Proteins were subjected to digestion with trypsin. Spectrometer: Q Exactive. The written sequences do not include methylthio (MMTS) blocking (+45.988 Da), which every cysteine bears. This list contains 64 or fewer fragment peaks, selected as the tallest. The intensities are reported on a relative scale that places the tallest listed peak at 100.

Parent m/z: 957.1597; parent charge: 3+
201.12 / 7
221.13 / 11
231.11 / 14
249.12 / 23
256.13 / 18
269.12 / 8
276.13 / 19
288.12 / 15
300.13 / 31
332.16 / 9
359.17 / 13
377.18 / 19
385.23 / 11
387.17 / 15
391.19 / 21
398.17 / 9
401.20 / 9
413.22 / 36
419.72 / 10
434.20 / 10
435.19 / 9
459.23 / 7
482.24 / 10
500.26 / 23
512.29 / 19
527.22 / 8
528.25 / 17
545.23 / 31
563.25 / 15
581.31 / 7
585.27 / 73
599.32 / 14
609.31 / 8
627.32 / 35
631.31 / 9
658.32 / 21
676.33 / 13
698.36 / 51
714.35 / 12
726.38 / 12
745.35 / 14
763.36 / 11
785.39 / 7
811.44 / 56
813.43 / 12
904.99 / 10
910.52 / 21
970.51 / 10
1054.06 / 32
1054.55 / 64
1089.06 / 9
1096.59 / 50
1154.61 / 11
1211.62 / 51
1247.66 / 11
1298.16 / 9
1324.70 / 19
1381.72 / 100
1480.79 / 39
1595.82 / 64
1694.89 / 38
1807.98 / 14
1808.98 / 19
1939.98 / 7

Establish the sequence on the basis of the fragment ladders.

From precursor m/z 957.1597 and charge 3+, the neutral mass comes to 2868.457 Da.

The y series goes from the C-terminus, and its starting value is water plus a proton (19.018):
y 391.19: +372.17 = perhaps W + W
y 528.25: +137.06 = H
y 585.27: +57.02 = G
y 698.36: +113.09 = L/I
y 811.44: +113.08 = L/I
y 910.52: +99.08 = V
y 1096.59: +186.07 = W
y 1211.62: +115.03 = D
y 1324.70: +113.08 = L/I
y 1381.72: +57.02 = G
y 1480.79: +99.07 = V
y 1595.82: +115.03 = D
y 1694.89: +99.07 = V
y 1807.98: +113.09 = L/I
Last y ion to whole peptide (MH+): 1061.48 = a gap (residues unknown)

b ladder (N-terminus first), start = proton (1.007):
b 276.13: +275.12 = a mass that would fit F + Q, or K + M(+15.99)
b 377.18: +101.05 = T
b 434.20: +57.02 = G
b 563.25: +129.05 = E
b 676.33: +113.08 = L/I
b 763.36: +87.03 = S

The complement of y 1807.98 lies 299.13 from b 763.36: a gap (residues unknown)

So far the sequence reads <gap 275.12>TGELS<gap 299.13>LVDVGLDWVLLGH<gap 372.17>, with masses in place of the unread parts. Read L as L or I.

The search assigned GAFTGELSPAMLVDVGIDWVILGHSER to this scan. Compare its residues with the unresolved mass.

275.12 Da is GAF, whose residues add up to 275.127.
299.13 Da is PAM, whose residues add up to 299.130.
372.17 Da is SER, whose residues add up to 372.176.
The whole peptide comes to 2868.448 Da, against 2868.457 measured.

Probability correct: 0.99
What each peak is: 201.12: int LS, 221.13: int FT-CO, 231.11: int FT-H2O, 249.12: int FT, 256.13: int SPA, 276.13: b3+, 359.17: b4-H2O+, 377.18: b4+, 387.17: int SPAM, 391.19: y3+, 413.22: int PAML, 434.20: b5+, 435.19: int FTGE, 459.23: int MLVD, 512.29: int PAMLV, 528.25: y4+, 545.23: b6-H2O+, 563.25: b6+, 585.27: y5+, 627.32: int PAMLVD, 658.32: b7-H2O+, 676.33: b7+, 698.36: y6+, 745.35: b8-H2O+, 763.36: b8+, 811.44: y7+, 910.52: y8+, 1054.06: y19++, 1054.55: y19++ 13C, 1089.06: y20-NH3++, 1096.59: y9+, 1211.62: y10+, 1324.70: y11+, 1381.72: y12+, 1480.79: y13+, 1595.82: y14+, 1694.89: y15+, 1807.98: y16+, 1808.98: y16+ 13C